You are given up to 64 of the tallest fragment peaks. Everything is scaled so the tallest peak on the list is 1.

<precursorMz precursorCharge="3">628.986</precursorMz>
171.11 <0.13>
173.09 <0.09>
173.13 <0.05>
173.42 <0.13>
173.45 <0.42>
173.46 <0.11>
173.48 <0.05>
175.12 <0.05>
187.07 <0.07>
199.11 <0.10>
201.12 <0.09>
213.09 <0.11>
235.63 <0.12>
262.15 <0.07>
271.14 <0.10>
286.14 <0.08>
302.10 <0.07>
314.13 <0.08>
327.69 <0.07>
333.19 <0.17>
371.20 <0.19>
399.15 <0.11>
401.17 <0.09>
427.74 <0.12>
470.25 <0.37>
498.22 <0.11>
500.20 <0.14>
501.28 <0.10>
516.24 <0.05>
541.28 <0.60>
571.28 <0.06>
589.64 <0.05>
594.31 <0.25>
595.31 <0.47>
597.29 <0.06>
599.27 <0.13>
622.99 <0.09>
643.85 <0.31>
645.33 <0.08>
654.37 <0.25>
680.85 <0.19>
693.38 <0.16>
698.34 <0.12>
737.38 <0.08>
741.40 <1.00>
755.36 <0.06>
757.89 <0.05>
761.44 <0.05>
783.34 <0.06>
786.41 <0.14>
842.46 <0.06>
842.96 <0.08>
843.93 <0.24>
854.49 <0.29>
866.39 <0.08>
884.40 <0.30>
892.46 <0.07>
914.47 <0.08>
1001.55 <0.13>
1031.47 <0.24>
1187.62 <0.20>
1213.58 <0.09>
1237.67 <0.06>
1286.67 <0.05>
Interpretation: TPDGEVVGEFLSIAHASR
Probability: 99%
Mods: none
Chemical formula: C82H129N23O28
Theoretical neutral mass: 1883.9377 Da
Bonds covered: 17 of 17
Protein match: Nuclease-associated modular DNA-binding 1 domain-containing protein (ABID13_000105, A0A3E2VFI1)
Neutral mass: 1883.936 Da
Order not shown by the fragments: none
Peak assignments:
- a2, 171.11
- int LS-CO, 173.13
- y1, 175.12
- int GE, 187.07
- b2, 199.11
- int LS, 201.12
- int PD, 213.09
- y4²⁺, 235.63
- y2, 262.15
- y5²⁺, 271.14
- a3, 286.14
- int DGE, 302.10
- b3, 314.13
- y6²⁺, 327.69
- y3, 333.19
- y7²⁺, 371.20
- int PDGE, 399.15
- int DGEV, 401.17
- y8²⁺, 427.74
- y4, 470.25
- int PDGEV, 498.22
- b5, 500.20
- y9²⁺, 501.28
- y5, 541.28
- a6, 571.28
- y11²⁺, 594.31
- y17³⁺, 595.31
- int PDGEVV, 597.29
- b6, 599.27
- p-H2O³⁺, 622.99
- y12²⁺, 643.85
- y6, 654.37
- y13²⁺, 693.38
- b7, 698.34
- y7, 741.40
- b8, 755.36
- y14²⁺, 757.89
- y15²⁺, 786.41
- y16²⁺, 843.93
- y8, 854.49
- b9-H2O, 866.39
- b9, 884.40
- y17²⁺, 892.46
- y9, 1001.55
- b10, 1031.47
- y11, 1187.62
- b12-H2O, 1213.58
- y12, 1286.67

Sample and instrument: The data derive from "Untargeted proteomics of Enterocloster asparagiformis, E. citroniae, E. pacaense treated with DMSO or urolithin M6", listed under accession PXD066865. The sample: material: cell lysate; treatment: vehicle (DMSO); time: 4 h. Proteins were subjected to digestion with trypsin. For these measurements the instrument was Orbitrap Fusion.